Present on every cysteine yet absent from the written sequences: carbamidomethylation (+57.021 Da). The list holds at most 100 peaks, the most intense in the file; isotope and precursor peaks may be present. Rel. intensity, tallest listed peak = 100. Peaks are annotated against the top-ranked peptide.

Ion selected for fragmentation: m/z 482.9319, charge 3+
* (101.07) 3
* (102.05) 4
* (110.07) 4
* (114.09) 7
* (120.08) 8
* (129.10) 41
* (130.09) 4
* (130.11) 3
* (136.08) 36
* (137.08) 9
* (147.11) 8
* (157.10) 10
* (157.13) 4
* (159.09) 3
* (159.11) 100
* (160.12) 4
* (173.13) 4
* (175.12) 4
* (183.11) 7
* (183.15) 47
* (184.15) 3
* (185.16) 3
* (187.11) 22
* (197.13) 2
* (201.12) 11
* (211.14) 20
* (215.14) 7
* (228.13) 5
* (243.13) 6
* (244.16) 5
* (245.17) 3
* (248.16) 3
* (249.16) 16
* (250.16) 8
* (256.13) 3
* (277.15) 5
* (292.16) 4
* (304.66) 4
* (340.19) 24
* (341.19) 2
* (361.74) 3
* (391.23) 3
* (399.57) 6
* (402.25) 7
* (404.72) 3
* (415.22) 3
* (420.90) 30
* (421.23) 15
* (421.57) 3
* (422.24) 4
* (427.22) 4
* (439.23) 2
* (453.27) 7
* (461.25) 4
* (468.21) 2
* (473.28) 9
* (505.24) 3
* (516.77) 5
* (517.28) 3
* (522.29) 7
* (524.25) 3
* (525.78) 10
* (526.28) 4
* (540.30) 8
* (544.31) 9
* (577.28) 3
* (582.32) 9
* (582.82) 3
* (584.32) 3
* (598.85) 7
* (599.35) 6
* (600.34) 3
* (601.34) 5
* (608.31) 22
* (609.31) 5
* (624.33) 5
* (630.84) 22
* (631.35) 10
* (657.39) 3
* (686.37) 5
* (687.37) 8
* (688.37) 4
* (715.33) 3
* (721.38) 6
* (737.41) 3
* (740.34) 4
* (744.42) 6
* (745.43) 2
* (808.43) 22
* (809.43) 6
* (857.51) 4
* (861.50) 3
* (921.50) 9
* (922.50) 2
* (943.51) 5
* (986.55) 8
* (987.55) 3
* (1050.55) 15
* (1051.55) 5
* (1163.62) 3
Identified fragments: 147.11 is y(1) +K; 422.24 is y(3) +M[Oxidation]K; 608.31 is y(5) +GE; 304.66 is y(5)^2; 721.38 is y(6) +I; 404.72 is y(7)^2 +S; 921.50 is y(8) +I; 461.25 is y(8)^2; 1050.55 is y(9) +E; 525.78 is y(9)^2; 1163.62 is y(10) +I; 582.32 is y(10)^2; 630.84 is y(11)^2 +P; 420.90 is y(11)^3; 187.11 is b(2) +SV; 129.10 is y(1)-H2O; 130.09 is y(1)-NH3; 544.31 is y(5)-CH4SO; 657.39 is y(6)-CH4SO; 744.42 is y(7)-CH4SO; 857.51 is y(8)-CH4SO; 986.55 is y(9)-CH4SO; 516.77 is y(9)-H2O^2; 598.85 is y(11)-CH4SO^2; 159.11 is a(2); 340.19 is int(PIE); 453.27 is int(PIEI); 540.30 is int(PIEIS); 102.05 is imm E; 130.11 is y(1)-H2O iso1; 160.12 is a(2) iso1; 341.19 is int(PIE) iso1; 421.23 is y(11)^3 iso1; 421.57 is y(11)^3 iso2; 517.28 is y(9)-H2O^2 iso1; 526.28 is y(9)^2 iso1; 582.82 is y(10)^2 iso1; 599.35 is y(11)-CH4SO^2 iso1; 609.31 is y(5) iso1; 631.35 is y(11)^2 iso1; 745.43 is y(7)-CH4SO iso1; 922.50 is y(8) iso1; 987.55 is y(9)-CH4SO iso1; 1051.55 is y(9) iso1
Ranking:
1. SVPIEISIGEM[Oxidation]KK, almost certain
Calculated mass: 1445.7800 Da | Precursor error: -4.2 ppm | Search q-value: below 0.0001 | Protein's organism: Marchantia polymorpha | Neutral mass: 1445.774 Da

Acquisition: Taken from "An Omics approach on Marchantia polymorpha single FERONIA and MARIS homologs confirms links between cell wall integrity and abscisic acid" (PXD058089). Source organism: Marchantia polymorpha. Sample details: run type: fraction series; material: thallus with rhizoids; pooled conditions: Tak-1, Tak-2, Mpfer-1, Mpmri-1; extract: strong cation exchange fractionation; fraction: SCX fraction 8. The peptides result from digestion with trypsin. Instrument: Q Exactive Plus, HCD.